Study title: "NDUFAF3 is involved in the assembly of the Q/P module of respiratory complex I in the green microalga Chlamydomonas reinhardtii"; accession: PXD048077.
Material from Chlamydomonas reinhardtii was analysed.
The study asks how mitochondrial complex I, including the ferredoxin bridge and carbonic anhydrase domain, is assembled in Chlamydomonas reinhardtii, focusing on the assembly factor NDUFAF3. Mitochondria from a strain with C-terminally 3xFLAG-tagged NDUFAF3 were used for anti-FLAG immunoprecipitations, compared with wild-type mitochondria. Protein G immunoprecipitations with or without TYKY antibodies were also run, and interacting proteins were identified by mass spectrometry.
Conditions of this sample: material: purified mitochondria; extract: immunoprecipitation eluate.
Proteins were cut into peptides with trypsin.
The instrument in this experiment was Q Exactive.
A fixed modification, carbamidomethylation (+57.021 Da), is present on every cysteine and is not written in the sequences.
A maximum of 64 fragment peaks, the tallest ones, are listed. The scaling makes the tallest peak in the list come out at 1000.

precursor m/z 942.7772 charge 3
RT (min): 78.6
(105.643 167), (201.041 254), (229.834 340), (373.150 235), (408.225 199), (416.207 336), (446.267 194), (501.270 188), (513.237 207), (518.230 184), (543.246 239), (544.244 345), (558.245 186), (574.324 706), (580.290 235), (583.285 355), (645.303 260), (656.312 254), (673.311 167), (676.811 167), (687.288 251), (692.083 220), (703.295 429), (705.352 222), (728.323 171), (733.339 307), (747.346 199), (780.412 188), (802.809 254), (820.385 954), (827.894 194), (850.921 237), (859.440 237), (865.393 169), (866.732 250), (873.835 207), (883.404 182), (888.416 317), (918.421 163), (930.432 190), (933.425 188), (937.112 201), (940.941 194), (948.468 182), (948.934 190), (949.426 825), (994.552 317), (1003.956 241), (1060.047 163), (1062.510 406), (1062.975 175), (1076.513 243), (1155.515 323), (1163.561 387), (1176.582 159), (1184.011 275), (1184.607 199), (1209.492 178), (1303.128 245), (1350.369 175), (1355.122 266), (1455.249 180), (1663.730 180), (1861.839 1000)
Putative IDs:
- IDWETTNALEDFDITLEDMGAEVAK (confidence 0.90)
Modified residues: none | Monoisotopic mass: 2825.2953 Da | Error: +5.1 ppm | Intensity explained: 32% | Backbone bonds with an ion: 10 of 24 | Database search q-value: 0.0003 | Precursor neutral mass: 2825.310 Da | Order not shown by the fragments: I1-D2, W3-E4, T5-A8, L9-I14, G20-A21, E22-K25
Assignments: 820.385 y8 | 949.426 y9 | 574.324 y6 | 1062.510 y10 | 1163.561 y11 | 544.244 b4 | 1155.515 b10-H2O | 866.732 y23+++ | 705.352 y7 | 937.112 p-NH3+++ | 446.267 y4 | 883.404 y16-NH3++ | 948.468 y17++ | 1663.730 b14 | 728.323 b6-H2O